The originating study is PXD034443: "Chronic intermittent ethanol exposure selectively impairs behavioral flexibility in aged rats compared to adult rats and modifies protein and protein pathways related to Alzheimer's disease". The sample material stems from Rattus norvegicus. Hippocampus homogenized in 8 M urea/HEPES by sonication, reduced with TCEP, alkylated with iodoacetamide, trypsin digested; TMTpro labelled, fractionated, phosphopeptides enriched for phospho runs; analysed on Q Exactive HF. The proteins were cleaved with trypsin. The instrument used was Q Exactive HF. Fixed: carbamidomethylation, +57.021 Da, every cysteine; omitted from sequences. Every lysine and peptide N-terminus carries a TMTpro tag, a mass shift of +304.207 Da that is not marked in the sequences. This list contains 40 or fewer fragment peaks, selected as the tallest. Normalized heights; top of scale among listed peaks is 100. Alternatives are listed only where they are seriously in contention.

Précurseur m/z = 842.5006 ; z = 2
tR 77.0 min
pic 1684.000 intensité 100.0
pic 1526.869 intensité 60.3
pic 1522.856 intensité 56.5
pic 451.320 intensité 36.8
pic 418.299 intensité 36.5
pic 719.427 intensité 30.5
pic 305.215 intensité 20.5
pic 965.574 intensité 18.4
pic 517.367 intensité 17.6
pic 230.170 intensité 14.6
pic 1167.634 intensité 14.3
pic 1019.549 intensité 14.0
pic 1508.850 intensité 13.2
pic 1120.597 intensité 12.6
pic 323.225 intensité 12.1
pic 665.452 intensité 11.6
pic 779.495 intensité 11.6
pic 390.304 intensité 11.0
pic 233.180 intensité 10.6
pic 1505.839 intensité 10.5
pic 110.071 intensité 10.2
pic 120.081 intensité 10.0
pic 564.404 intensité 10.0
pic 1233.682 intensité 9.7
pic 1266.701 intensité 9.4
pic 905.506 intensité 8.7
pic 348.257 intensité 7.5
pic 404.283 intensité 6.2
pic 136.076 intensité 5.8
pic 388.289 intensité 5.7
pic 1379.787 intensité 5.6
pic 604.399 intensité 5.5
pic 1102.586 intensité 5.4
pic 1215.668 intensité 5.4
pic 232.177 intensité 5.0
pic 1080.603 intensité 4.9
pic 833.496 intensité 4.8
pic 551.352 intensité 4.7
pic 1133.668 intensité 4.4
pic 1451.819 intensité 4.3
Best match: LVSDWNTLK
How sure: confident
Modified residues: only the fixed ones
Elemental formula: C65[13C]14H128N14[15N]4O21
Matched intensity: 62%
Bond coverage: 8 of 8
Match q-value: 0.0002
Protein: SH3 domain-binding protein 1 (Sh3bp1, D3ZFJ3)
Residues: 148-156
Organism: Rattus norvegicus
Measured neutral mass: 1682.987 Da
Order not shown by the fragments: none
Peak assignments: 451.320 [y1], 564.404 [y2], 665.452 [y3], 779.495 [y4], 965.574 [y5], 1080.603 [y6], 1167.634 [y7], 1266.701 [y8], 418.299 [b1], 517.367 [b2], 604.399 [b3], 719.427 [b4], 905.506 [b5], 1019.549 [b6], 1120.597 [b7], 1233.682 [b8], 1102.586 [b7-18], 1215.668 [b8-18], 390.304 [a1], 833.496 [precursor-18^2+], 1684.000 [precursor], 305.215 [whole tag]